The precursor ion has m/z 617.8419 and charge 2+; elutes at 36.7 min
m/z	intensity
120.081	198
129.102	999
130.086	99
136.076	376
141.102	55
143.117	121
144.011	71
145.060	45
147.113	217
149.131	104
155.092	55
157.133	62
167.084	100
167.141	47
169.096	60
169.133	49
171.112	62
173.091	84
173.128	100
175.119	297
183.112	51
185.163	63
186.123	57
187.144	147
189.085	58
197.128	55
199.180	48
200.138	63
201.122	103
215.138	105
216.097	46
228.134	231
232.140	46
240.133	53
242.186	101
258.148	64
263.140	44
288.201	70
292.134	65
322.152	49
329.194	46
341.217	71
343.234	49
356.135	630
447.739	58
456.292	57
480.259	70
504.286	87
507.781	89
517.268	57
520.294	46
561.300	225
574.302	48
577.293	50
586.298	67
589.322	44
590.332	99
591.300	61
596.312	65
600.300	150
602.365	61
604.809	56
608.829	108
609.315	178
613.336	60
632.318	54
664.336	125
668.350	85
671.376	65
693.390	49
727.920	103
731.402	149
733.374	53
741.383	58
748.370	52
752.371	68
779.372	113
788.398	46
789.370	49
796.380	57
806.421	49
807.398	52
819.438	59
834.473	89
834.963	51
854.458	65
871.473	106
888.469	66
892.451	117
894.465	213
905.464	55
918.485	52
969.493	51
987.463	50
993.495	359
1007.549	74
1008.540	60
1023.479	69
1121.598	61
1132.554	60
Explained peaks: 175.119: y1; 232.140: y2; 602.365: y5; 731.402: y6; 894.465: y7; 447.739: y7^2+; 1007.549: y8; 1121.598: y9; 561.300: y9^2+; 228.134: b2; 341.217: b3; 504.286: b4; 200.138: a2; 608.829: precursor-H2O^2+; 136.076: imm(Y)
Peptide: LNLYELKEGR, probability 99%
Chemical formula: C55H91N15O17 | Theoretical neutral mass: 1233.6717 Da | Share of listed intensity explained: 21% | Bonds covered: 7 of 9 | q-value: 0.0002 | Neutral mass: 1233.669 Da | Residues whose order the peaks leave open: L6-E8

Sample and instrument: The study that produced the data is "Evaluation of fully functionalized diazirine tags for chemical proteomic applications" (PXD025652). In terms of species, the sample is from Homo sapiens. Protein cleavage by trypsin. Measured on Orbitrap Fusion Lumos (HCD).